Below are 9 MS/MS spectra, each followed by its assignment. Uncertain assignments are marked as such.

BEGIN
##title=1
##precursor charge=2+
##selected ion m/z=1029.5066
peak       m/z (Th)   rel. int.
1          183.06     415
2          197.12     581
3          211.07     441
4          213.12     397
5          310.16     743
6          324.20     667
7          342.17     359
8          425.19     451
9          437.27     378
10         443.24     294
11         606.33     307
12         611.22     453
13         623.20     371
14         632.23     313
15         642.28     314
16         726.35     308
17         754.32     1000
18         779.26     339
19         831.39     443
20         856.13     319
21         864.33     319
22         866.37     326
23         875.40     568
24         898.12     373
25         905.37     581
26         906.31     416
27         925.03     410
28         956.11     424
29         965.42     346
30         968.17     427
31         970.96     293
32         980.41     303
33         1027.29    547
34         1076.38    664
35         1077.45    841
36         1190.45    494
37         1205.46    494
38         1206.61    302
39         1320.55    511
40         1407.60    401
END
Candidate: VPILLDSN[+0.9840]GKDFFGEDYK 85%; alternatively something else 15%
Share of listed intensity explained: 34%; Bond coverage: 8 of 17; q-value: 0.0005; Protein: Transketolase-like (Tery_0721, Q118C1); Position in protein: 488-505; Protein's organism: Trichodesmium erythraeum
Peak identities: 310.16 y2 or b3; 197.12 b2; 905.37 y7; 875.40 y15++ or b16++; 1320.55 y11; 1205.46 y10; 611.22 y5; 425.19 y3; 906.31 y7 isotope; 1407.60 y12; 980.41 y17++; 1206.61 y10 isotope; 970.96 y17-H2O++

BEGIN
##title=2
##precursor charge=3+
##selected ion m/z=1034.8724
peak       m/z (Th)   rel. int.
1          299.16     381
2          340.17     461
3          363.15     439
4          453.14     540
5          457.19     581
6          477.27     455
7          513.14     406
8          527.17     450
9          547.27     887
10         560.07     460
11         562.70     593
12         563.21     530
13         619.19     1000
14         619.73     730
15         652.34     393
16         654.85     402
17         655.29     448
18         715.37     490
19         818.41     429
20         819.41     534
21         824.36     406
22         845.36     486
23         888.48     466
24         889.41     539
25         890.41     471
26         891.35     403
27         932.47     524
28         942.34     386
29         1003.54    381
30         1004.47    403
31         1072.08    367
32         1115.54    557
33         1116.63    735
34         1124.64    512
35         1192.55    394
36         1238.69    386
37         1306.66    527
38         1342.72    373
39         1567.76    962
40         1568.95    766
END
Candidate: APEPVGPYNQAIAATGQMLFISGQIAIDTK picked at isotope +1 60%; alternatively something else 40%
Peak identities: 547.27 y5; 932.47 y9; 1124.64 b11; 845.36 y8; 363.15 y3; 824.36 b17-H2O++; 1192.55 y11

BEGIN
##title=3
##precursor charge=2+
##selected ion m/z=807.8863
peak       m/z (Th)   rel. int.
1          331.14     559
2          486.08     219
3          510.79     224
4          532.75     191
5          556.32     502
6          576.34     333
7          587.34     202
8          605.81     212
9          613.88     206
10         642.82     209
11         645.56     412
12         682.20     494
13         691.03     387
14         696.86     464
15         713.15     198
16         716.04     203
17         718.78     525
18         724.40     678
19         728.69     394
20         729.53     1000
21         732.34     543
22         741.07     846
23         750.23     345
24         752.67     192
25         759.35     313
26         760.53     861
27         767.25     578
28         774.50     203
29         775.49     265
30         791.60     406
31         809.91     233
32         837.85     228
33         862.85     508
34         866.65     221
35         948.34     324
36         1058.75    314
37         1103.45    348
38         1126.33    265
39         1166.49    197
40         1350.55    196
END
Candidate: YTPSTSTSSFPQPSK 55%; alternatively something else 45%
Peak identities: 331.14 y3; 556.32 y5; 1166.49 y11; 1350.55 y13

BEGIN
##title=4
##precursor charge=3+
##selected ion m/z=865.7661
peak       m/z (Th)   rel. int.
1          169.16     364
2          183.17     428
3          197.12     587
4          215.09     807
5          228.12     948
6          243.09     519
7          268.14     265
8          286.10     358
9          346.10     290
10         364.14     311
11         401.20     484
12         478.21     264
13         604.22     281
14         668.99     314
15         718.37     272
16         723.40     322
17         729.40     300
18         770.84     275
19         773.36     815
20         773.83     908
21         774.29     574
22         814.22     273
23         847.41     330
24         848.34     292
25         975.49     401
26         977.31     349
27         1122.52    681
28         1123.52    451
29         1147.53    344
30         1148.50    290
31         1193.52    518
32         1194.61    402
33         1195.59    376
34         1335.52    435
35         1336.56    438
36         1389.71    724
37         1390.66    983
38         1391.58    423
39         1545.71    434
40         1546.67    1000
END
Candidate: ELFFDTLALPISTGIEEDREN[+0.9840]GK 70%; alternatively something else 30%
Peak identities: 773.83 y14++; 215.09 a2; 243.09 b2; 1336.56 y12 isotope; 1335.52 y12; 1545.71 y14; 977.31 y8; 1147.53 y10 or b10; 604.22 y5

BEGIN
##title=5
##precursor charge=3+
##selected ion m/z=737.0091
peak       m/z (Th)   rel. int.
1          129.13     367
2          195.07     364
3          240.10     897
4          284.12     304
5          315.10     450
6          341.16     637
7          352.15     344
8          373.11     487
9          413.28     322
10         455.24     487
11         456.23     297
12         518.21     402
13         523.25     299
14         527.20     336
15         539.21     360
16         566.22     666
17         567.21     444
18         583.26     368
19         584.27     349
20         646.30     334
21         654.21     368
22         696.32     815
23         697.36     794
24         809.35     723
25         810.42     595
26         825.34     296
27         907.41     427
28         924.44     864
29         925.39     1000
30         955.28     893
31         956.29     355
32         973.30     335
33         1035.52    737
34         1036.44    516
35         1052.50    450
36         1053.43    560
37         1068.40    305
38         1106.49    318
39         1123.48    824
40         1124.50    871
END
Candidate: QQEGNDENGLAQDLLQN[+0.9840]GHK 50%; alternatively QQEGNDEN[+0.9840]GLAQDLLQNGHK 30%; alternatively QQEGN[+0.9840]DENGLAQDLLQNGHK 5%; alternatively something else 15%
Protein: Fructose-1,6-bisphosphatase class 1 (fbp, Q118F5); Position in protein: 156-175; Protein's organism: Trichodesmium erythraeum
Peak identities, taking the likeliest candidate: 925.39 y8; 240.10 b2-NH3; 1124.50 y10; 697.36 y6; 566.22 y5-H2O; 341.16 y3; 810.42 y7; 1053.43 y9; 654.21 b6-H2O; 539.21 b5-H2O; 584.27 y5; 527.20 y9++; 413.28 y11+++; 284.12 y2

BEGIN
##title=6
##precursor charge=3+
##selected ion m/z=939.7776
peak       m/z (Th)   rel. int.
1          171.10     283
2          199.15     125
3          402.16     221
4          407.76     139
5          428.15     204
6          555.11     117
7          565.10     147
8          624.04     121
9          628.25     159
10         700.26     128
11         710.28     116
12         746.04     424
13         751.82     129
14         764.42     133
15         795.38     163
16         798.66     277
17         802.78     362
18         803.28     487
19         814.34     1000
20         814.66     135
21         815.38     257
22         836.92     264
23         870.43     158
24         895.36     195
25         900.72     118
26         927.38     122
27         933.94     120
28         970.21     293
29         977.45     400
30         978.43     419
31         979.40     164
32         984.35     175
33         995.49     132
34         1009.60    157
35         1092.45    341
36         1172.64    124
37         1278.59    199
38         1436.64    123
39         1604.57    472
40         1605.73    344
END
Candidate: TPNN[+0.9840]GDTVLDGKPAGTGEDYPSIDQVR 75%; alternatively TPN[+0.9840]NGDTVLDGKPAGTGEDYPSIDQVR 10%; alternatively something else 15%
Protein: Integrin, beta chain-like (Tery_1890, Q114C8); Position in protein: 189-215; Protein's organism: Trichodesmium erythraeum
Peak identities, taking the likeliest candidate: 814.34 y7; 803.28 y15++; 1604.57 y15; 977.45 y8; 1605.73 y15 isotope; 1092.45 y9; 171.10 a2; 798.66 b17++; 402.16 y3; 428.15 b4; 1278.59 y11; 895.36 y17++ or b9-H2O; 1009.60 y19++; 407.76 y7++; 700.26 y6-NH3; 199.15 b2; 1436.64 y13; 933.94 precursor-H2O+++; 710.28 y13-NH3++ or y13-H2O++

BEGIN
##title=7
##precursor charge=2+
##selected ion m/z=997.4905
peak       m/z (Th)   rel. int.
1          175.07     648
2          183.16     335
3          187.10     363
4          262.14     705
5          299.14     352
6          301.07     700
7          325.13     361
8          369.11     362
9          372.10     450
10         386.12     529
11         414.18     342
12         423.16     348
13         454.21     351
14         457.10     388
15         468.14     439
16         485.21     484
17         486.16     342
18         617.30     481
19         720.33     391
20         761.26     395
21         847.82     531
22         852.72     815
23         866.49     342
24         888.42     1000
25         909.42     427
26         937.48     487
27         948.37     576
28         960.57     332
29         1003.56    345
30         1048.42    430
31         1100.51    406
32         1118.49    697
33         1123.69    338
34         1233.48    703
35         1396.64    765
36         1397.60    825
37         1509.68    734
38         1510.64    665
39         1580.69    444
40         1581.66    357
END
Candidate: N[+0.9840]ANIALYDDDGTLLLESR 65%; alternatively NAN[+0.9840]IALYDDDGTLLLESR 25%
Peak identities, taking the likeliest candidate: 888.42 y8; 1397.60 y12 isotope; 1396.64 y12; 1509.68 y13; 262.14 y2; 1233.48 y11; 301.07 b3; 1118.49 y10; 1510.64 y13 isotope; 175.07 y1; 386.12 a4; 485.21 b5; 617.30 y5; 1580.69 y14; 468.14 b5-NH3; 761.26 b7; 187.10 b2; 1581.66 y14 isotope; 1003.56 y9; 414.18 b4

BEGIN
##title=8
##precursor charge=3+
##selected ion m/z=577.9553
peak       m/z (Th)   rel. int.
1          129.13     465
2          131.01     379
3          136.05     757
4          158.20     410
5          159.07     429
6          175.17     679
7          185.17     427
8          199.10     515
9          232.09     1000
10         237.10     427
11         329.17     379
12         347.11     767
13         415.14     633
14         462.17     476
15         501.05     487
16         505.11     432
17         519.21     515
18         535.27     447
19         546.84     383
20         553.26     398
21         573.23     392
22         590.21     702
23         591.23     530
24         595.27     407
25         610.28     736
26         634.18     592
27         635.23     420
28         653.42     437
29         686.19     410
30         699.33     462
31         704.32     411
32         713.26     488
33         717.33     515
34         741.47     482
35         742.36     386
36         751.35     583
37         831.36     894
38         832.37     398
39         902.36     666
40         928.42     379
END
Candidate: GTASASEILAGALQDN[+0.9840]GR 99%
Share of listed intensity explained: 38%; Bond coverage: 9 of 17; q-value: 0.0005; Protein: Carboxyl-terminal-processing protease (Tery_1138, Q116S4); Position in protein: 308-325; Protein's organism: Trichodesmium erythraeum
Peak identities: 232.09 y2; 831.36 y8; 347.11 y3; 590.21 y5; 175.17 y1; 902.36 y9; 751.35 b16++; 717.33 b8; 462.17 y4; 699.33 b8-H2O or y14-H2O++; 159.07 b2; 832.37 y8 isotope; 131.01 a2

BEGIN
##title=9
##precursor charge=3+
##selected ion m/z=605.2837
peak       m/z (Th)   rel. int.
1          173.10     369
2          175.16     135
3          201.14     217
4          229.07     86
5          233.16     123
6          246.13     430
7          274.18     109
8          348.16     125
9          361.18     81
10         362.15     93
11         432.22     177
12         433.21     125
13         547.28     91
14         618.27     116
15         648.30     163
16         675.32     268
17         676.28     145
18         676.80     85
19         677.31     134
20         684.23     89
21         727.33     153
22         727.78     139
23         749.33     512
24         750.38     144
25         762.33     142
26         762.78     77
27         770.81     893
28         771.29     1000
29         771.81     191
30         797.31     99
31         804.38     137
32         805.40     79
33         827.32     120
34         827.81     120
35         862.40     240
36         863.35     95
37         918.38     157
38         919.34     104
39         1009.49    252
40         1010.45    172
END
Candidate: C[+57.0215]LSTAELVNEGGEGTVR with a sodium ion in place of a proton (+21.982 Da); the site is not settled 90%
Protein: Ferredoxin--NADP reductase (Tery_3658, Q10YF4); Position in protein: 129-145; Protein's organism: Trichodesmium erythraeum
Peak identities: 770.81 y15++ or b15++; 246.13 a2; 675.32 y7; 432.22 y4; 918.38 y9; 727.33 y14++; 676.28 y7 isotope; 804.38 y8; 175.16 y1; 827.81 y16++; 618.27 y6; 274.18 y2; 919.34 y9 isotope; 797.31 b7; 684.23 b6; 676.80 y13++; 361.18 b3; 805.40 y8 isotope

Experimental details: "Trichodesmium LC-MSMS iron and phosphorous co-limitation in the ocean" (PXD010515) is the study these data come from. This one is from Trichodesmium erythraeum IMS101. Sample conditions: strain: IMS101. Proteolytic enzyme: trypsin. The spectra were recorded on Orbitrap Fusion. Expect fragment mass errors of up to 0.5 m/z.